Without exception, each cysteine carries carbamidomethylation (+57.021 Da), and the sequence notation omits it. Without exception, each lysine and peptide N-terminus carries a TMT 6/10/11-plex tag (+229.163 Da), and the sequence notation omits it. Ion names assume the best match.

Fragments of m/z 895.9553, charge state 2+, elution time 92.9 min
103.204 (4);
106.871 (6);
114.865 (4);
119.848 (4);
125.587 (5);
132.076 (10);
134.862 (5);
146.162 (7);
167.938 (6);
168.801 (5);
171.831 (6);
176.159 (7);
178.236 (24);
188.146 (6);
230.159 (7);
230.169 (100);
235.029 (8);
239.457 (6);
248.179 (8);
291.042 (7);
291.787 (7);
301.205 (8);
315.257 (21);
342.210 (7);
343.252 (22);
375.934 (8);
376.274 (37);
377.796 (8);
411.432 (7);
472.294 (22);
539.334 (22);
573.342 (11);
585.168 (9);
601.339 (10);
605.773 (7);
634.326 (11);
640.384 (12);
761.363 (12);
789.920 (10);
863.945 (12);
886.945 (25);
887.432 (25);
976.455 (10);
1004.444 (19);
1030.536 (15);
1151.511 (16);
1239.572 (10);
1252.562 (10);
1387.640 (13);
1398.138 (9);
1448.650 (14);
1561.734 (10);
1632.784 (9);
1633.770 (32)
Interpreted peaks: 230.17 [intact tag], 376.27 [y1], 887.43 [prec-NH3++], 886.95 [prec-H2O++], 472.29 [b2], 343.25 [b1], 539.33 [y2], 315.26 [a1], 1004.44 [b6], 1151.51 [b7], 1030.54 [y6], 1448.65 [y9], 640.38 [y3], 761.36 [b4], 573.34 [a3], 601.34 [b3], 976.46 [a6], 1252.56 [b8]
Candidate: IEECNEFTYK
ID confidence: confident, 99%
PTMs: only the fixed ones; Molecular formula: C74[13C]8H125N15[15N]2O25S; Mass error: -0.1 ppm; Matched intensity: 56%; Bond coverage: 8 of 9; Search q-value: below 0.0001; Order taken from the database: N5-E6

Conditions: The sample derives from Felis catus. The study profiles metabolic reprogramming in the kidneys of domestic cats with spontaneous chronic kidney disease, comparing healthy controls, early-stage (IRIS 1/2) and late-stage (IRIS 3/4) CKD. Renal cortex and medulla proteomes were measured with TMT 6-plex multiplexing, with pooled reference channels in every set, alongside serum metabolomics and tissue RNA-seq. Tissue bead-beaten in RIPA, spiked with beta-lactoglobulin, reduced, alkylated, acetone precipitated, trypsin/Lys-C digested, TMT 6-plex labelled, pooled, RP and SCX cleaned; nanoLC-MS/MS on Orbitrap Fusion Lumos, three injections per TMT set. Sample details: material: kidney cortex. Protease for the digest: trypsin. The instrument was Orbitrap Fusion Lumos.